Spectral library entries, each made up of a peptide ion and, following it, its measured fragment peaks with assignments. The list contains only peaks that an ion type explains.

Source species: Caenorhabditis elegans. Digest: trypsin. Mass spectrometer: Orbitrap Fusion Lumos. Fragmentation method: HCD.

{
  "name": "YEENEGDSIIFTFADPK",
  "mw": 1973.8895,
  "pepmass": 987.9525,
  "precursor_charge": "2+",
  "mz": [129.10, 136.08, 147.11, 173.13, 201.12, 216.10, 226.08, 226.16, 244.09, 244.17, 249.12, 265.12, 293.11, 359.20, 396.19, 404.15, 416.14, 422.16, 430.23, 435.19, 577.30, 665.25, 678.35, 825.42, 938.50, 1051.57, 1138.61, 1235.63, 1236.61, 1310.66, 1553.74],
  "intensity": [901, 2900, 952, 2310, 1545, 564, 1072, 1233, 1908, 10000, 832, 4890, 4368, 815, 691, 543, 636, 1031, 1279, 729, 1493, 778, 2900, 3911, 3115, 704, 1807, 1072, 575, 3071, 928],
  "ion": ["y_1-18", "imm. Y", "y_1", "internal SI-28", "internal SI", "internal EN-28", "internal EN-18", "y_2-18", "internal EN", "y_2", "internal FT", "a_2", "b_2", "y_3", "internal FTF", "b_3-18", "internal NEGD", "b_3", "y_4", "internal TFAD", "y_5", "b_5", "y_6", "y_7", "y_8", "y_9", "y_10", "y_11-18", "y_11-17", "y_12", "y_14"]
}
Conf.: 99%